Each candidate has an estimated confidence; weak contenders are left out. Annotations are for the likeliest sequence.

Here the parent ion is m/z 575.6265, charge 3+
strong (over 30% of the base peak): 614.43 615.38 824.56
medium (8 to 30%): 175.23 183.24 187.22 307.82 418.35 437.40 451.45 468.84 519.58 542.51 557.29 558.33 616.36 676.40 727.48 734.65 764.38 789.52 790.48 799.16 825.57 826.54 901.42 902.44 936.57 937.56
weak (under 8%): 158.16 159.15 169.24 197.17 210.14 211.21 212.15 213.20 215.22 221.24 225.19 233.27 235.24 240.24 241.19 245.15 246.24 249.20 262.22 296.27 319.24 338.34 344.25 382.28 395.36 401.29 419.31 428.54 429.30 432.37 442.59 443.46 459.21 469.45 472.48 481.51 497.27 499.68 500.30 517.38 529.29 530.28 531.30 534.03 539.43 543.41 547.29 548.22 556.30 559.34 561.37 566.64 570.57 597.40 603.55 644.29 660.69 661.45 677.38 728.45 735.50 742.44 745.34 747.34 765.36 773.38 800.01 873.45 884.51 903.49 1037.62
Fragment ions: 614.43 (y6), 824.56 (y8), 615.38 (y6 isotope), 901.42 (b7), 451.45 (b7 2+), 825.57 (y8 isotope), 307.82 (y6 2+), 902.44 (b7 isotope), 734.65 (y13 2+), 418.35 (y4), 799.16 (y14 2+), 764.38 (b6), 727.48 (y7), 175.23 (y1), 517.38 (y5), 728.45 (y7 isotope), 765.36 (b6 isotope), 158.16 (y1-NH3), 747.34 (b6-NH3), 319.24 (y3), 597.40 (y6-NH3), 401.29 (y4-NH3), 419.31 (y4 isotope), 556.30 (b9 2+), 262.22 (y2)
Candidate: KEFDEDHPLPVVGSR
Probability correct: 0.99
PTMs: none | Elemental formula: C76H117N21O25 | Mass error: +2.7 ppm | Intensity explained: 46% | Cleavages seen: 11 of 14 | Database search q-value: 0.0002 | From protein: Large ribosomal subunit protein uL15/eL18 domain-containing protein (Tb05.6E7.1030, Q57U68) | Species: Trypanosoma brucei | Precursor neutral mass: 1723.858 Da

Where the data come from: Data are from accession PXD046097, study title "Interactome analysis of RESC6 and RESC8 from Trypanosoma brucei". Sample organism: Trypanosoma brucei. The sample: strain: procyclic form 29-13; material: mitochondrial extract; extract: streptavidin pulldown of biotinylated proteins; genotype: RESC6-TurboID, RESC14 RNAi. Digested with trypsin. Note that the data were acquired on Orbitrap Fusion Lumos with HCD fragmentation. Low-resolution MS/MS; allow 0.5 m/z on fragment masses.